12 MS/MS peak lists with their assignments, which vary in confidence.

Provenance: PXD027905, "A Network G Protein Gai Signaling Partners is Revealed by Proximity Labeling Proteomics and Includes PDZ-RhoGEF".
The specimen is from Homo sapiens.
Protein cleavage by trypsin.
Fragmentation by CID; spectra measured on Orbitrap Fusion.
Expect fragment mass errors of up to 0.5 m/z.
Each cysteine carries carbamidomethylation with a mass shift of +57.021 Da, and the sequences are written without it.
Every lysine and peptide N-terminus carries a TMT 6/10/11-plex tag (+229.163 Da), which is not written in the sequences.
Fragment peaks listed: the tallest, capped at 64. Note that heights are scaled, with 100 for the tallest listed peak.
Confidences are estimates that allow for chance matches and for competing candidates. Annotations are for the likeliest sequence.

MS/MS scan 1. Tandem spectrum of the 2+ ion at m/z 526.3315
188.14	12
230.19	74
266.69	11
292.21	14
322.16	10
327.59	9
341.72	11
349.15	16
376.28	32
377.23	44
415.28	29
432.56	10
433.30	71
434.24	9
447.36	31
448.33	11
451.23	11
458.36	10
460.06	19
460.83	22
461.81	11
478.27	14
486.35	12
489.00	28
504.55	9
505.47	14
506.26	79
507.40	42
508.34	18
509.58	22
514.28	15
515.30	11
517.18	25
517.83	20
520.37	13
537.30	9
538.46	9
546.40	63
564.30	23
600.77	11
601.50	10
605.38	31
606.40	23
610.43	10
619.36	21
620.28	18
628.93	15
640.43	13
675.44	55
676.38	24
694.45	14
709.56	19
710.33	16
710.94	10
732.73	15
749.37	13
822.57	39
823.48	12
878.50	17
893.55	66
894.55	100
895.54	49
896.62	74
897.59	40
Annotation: -
Possible peptides: none found

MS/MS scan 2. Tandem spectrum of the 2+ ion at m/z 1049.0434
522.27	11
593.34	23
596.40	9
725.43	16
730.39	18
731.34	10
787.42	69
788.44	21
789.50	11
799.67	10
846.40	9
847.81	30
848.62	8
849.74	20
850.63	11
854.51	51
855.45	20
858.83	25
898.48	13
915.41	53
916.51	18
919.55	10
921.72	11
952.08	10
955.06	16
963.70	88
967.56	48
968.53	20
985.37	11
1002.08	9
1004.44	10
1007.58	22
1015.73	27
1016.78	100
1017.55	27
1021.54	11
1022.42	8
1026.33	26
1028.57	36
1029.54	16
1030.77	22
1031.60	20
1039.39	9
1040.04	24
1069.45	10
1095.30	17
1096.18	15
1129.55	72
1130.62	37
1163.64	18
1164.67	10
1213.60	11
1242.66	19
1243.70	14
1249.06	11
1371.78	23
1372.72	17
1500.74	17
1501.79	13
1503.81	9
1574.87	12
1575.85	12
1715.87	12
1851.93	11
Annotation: -
Possible peptides: none found

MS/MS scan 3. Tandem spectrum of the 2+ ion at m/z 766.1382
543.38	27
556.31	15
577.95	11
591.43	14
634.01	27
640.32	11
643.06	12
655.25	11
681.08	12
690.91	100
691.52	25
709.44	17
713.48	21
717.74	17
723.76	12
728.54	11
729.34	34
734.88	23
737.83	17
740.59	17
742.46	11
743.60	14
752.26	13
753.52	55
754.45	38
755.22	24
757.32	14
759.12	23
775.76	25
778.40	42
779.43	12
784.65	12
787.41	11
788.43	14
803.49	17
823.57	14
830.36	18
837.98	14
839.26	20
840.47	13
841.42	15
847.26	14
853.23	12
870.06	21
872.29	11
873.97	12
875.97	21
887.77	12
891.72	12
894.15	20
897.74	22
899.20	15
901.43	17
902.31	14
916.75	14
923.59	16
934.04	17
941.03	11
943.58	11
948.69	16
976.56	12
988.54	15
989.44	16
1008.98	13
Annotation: -
Possible peptides: unidentified

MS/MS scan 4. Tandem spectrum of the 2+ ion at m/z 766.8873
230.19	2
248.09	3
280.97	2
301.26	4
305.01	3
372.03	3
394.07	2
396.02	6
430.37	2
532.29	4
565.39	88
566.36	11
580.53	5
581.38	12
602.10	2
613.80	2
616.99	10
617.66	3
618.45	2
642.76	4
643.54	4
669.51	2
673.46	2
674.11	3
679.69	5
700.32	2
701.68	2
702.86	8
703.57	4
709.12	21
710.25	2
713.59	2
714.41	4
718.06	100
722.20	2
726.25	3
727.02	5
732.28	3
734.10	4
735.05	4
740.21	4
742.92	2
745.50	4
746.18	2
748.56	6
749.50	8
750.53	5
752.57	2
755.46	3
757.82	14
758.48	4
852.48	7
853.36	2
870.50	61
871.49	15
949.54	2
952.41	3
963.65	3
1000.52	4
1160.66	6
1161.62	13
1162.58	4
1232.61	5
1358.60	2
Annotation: -
Possible peptides: unknown

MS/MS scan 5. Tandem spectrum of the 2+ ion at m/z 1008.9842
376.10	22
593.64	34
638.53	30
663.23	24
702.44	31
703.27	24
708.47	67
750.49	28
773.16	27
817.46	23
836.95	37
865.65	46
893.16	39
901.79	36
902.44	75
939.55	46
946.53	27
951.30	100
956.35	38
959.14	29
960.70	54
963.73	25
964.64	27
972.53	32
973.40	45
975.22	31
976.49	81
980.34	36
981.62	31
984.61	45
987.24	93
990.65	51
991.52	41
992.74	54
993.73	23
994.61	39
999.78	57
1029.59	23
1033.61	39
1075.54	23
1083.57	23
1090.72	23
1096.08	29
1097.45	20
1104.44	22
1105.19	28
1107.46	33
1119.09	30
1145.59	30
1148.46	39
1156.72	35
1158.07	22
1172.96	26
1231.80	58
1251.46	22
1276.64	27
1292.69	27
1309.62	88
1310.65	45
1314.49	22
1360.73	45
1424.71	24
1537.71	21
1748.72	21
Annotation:
593.64  b3
663.23  y5
708.47  b4
984.61  b6
999.78  precursor-H2O++
1033.61  y8
1097.45  b7
1145.59  y9-NH3
1292.69  y10-NH3
1309.62  y10
1310.65  y10 13C
1424.71  y11
1537.71  y12
Possible peptides:
1. SYIDFEIEQEETER: 75%

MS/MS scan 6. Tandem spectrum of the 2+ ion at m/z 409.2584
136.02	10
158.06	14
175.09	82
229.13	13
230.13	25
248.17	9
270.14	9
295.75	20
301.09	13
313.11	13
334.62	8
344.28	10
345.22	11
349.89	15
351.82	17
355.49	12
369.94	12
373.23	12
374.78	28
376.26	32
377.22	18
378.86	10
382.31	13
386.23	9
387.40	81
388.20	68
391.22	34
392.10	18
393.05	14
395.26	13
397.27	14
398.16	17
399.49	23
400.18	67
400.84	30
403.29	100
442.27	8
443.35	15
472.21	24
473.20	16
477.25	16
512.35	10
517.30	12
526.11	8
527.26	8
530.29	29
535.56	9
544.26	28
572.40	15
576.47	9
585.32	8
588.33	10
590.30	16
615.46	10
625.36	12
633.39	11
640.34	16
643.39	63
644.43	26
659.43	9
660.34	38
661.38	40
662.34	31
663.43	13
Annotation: -
Possible peptides: unassigned

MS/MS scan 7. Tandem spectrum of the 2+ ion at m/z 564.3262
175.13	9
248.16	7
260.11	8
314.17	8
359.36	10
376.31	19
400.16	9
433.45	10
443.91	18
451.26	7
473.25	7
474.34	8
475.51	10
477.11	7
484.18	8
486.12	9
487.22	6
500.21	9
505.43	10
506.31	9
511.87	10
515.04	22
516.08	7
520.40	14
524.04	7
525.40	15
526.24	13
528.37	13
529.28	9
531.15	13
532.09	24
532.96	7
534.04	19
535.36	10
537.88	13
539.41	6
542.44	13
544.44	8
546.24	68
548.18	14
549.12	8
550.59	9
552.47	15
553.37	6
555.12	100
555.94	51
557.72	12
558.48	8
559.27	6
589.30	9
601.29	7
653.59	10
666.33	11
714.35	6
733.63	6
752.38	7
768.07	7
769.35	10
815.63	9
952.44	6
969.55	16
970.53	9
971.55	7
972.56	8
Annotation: -
Possible peptides: no peptide assigned

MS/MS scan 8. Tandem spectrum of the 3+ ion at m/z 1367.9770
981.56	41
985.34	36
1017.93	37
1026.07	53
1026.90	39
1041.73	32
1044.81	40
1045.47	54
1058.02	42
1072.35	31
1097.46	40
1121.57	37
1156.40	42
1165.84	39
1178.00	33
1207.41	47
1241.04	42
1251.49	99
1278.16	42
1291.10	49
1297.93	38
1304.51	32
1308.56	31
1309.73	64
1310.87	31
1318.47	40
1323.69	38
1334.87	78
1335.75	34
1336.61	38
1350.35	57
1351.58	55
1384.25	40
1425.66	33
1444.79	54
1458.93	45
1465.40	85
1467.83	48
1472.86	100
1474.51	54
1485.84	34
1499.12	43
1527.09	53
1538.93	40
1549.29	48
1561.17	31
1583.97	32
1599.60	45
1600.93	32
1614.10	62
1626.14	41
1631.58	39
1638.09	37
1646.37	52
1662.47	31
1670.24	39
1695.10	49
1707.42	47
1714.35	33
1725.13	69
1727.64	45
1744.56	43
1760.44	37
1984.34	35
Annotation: -
Possible peptides: unassigned

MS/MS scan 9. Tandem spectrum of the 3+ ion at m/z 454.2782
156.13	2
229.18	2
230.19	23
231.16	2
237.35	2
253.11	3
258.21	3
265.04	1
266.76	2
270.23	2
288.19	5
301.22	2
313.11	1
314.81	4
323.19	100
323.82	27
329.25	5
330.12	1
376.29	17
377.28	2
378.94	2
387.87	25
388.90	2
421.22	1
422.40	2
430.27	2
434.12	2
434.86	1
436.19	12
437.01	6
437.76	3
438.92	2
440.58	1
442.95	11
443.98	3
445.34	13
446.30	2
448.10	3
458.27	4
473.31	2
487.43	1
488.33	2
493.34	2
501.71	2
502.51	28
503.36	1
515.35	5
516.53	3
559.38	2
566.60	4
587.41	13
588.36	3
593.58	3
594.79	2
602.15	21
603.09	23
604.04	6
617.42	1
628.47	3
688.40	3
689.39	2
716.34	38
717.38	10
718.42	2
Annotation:
301.22  a1
323.19  y3++
329.25  b1
376.29  y1
377.28  y1 13C
387.87  y4++
430.27  a2
458.27  b2
493.34  b6++
515.35  y2-NH3
587.41  b3
588.36  b3 13C
628.47  y3-NH3
716.34  b4
717.38  b4 13C
Possible peptides:
1. VEEELRK: 85%
Calculated mass: 1359.8128 Da

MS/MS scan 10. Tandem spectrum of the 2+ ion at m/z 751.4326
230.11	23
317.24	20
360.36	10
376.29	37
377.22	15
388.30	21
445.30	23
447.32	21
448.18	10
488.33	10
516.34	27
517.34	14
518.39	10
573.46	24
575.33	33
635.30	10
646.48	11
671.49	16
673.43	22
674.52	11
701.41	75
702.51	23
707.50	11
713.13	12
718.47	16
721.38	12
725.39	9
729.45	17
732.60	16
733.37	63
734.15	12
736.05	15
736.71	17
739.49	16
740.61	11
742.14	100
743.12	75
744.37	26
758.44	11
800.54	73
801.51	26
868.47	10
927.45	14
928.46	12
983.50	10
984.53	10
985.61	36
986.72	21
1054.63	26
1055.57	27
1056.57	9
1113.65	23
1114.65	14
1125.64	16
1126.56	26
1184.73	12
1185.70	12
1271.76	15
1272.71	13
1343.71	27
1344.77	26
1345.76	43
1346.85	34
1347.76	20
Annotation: -
Possible peptides: no reliable match

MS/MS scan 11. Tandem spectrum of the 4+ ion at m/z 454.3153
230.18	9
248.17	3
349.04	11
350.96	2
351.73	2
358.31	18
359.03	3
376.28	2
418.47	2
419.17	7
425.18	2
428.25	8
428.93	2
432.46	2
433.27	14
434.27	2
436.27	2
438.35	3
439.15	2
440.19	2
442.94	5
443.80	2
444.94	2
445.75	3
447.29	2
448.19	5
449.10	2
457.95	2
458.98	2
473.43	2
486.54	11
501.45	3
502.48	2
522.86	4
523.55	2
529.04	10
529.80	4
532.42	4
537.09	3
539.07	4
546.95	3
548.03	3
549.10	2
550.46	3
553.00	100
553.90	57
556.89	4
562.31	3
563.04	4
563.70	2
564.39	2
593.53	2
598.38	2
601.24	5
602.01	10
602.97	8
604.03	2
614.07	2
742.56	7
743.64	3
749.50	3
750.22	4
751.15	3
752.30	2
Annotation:
376.28  y1
433.27  y2
434.27  y2 13C
486.54  y7+++
532.42  y3
550.46  y6++
742.56  y5
743.64  y5 13C
Possible peptides:
1. QKKPLVGK: 75%

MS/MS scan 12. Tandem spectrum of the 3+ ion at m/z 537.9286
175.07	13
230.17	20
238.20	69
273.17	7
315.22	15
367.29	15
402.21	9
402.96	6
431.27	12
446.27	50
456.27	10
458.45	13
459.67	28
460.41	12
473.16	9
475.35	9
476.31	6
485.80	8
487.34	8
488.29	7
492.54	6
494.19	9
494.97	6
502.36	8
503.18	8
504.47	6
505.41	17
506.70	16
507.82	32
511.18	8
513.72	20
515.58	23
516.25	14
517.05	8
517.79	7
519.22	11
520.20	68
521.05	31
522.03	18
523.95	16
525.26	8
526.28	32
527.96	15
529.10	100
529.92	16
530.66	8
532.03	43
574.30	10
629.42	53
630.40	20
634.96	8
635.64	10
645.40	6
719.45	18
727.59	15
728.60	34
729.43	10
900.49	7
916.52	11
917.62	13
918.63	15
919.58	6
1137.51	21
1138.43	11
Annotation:
175.07  y1
238.20  y4++
315.22  a1
475.35  y4
487.34  b3
520.20  y10++
532.03  precursor-H2O+++
574.30  b4
635.64  y13++
719.45  b13++
1137.51  b10
1138.43  b10 13C
Possible peptides:
1. LGSSCSGSGDSGRR: 50%